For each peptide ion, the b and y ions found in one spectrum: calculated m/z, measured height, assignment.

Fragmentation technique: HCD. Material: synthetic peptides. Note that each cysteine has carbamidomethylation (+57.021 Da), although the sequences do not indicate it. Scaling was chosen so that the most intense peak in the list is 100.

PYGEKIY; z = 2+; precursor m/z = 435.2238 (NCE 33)
<peaks>
[182.081, 100] = y1
[261.123, 52] = b2
[288.145, 4] = b5++
[295.165, 18] = y2
[305.166, 3] = y5++
[318.145, 41] = b3
[344.687, 14] = b6++
[423.260, 30] = y3
[447.187, 78] = b4
[552.303, 6] = y4
[575.282, 53] = b5
[609.324, 38] = y5
[688.366, 10] = b6
[772.388, 37] = y6
</peaks>

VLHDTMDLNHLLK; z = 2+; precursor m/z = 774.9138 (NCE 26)
<peaks>
[147.113, 5] = y1
[213.160, 4] = b2
[260.197, 7] = y2
[350.219, 14] = b3
[465.246, 6] = b4
[588.777, 11] = b10++
[645.319, 11] = b11++
[668.838, 100] = y11++
[701.861, 6] = b12++
[725.380, 14] = y12++
[737.467, 4] = y6
[812.361, 5] = b7
[852.494, 5] = y7
[1039.488, 5] = b9
[1084.582, 14] = y9
[1199.609, 19] = y10
[1336.668, 7] = y11
</peaks>

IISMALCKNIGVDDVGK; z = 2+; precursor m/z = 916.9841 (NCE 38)
<peaks>
[147.113, 25] = y1
[204.134, 100] = y2
[227.175, 60] = b2
[303.203, 45] = y3
[314.207, 57] = b3
[418.230, 24] = y4
[445.248, 6] = b4
[516.285, 29] = b5
[522.788, 2] = y10++
[533.257, 28] = y5
[632.325, 10] = y6
[689.346, 53] = y7
[694.864, 5] = y13++
[789.400, 2] = b7
[802.430, 22] = y8
[916.473, 35] = y9
[917.495, 26] = b8
[1031.538, 11] = b9
[1044.568, 17] = y10
[1144.622, 2] = b10
[1204.599, 18] = y11
[1317.683, 13] = y12
[1388.720, 7] = y13
[1606.793, 3] = y15
</peaks>

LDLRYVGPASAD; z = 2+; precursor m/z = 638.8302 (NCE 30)
<peaks>
[134.045, 35] = y1
[205.082, 65] = y2
[229.118, 21] = b2
[292.114, 32] = y3
[409.232, 6] = b7++
[457.758, 18] = b8++
[460.204, 28] = y5
[493.277, 21] = b9++
[498.303, 18] = b4
[517.225, 38] = y6
[536.793, 30] = b10++
[572.311, 6] = b11++
[616.294, 4] = y7
[661.367, 13] = b5
[760.435, 91] = b6
[817.457, 100] = b7
[935.458, 5] = y9
[985.547, 78] = b9
[1048.542, 14] = y10
[1072.579, 47] = b10
[1143.616, 4] = b11
[1163.569, 9] = y11
</peaks>

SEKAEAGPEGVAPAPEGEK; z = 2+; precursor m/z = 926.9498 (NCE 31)
<peaks>
[147.113, 7] = y1
[217.082, 5] = b2
[333.177, 22] = y3
[345.177, 10] = b3
[416.214, 40] = b4
[462.219, 5] = y4
[545.257, 32] = b5
[559.272, 100] = y5
[612.299, 7] = b13++
[616.294, 29] = b6
[630.309, 8] = y6
[673.315, 17] = b7
[727.362, 97] = y7
[798.399, 64] = y8
[818.912, 25] = y17++
[897.468, 7] = y9
[899.411, 8] = b9
[954.489, 19] = y10
[1055.500, 15] = b11
[1126.537, 13] = b12
[1180.584, 40] = y12
[1237.606, 55] = y13
[1294.627, 13] = b14
[1308.643, 32] = y14
[1437.686, 14] = y15
[1508.723, 16] = y16
</peaks>

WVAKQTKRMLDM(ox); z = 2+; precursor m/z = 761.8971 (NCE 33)
<peaks>
[166.053, 81] = y1
[281.080, 22] = y2
[286.155, 74] = b2
[357.192, 21] = b3
[405.204, 100] = y6++
[519.757, 18] = y8++
[583.805, 33] = y9++
[613.346, 24] = b5
[619.323, 89] = y10++
[621.861, 47] = b10++
[668.857, 56] = y11++
[679.374, 94] = b11++
[809.401, 24] = y6
[910.448, 40] = y7
[1038.507, 78] = y8
[1166.602, 26] = y9
[1237.639, 74] = y10
</peaks>

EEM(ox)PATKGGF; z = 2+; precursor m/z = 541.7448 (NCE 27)
<peaks>
[166.086, 5] = y1
[223.108, 2] = y2
[259.092, 6] = b2
[280.129, 2] = y3
[339.184, 14] = y7++
[406.128, 10] = b3
[408.224, 11] = y4
[412.702, 22] = y8++
[509.272, 15] = y5
[580.309, 6] = y6
[677.362, 100] = y7
[824.397, 6] = y8
</peaks>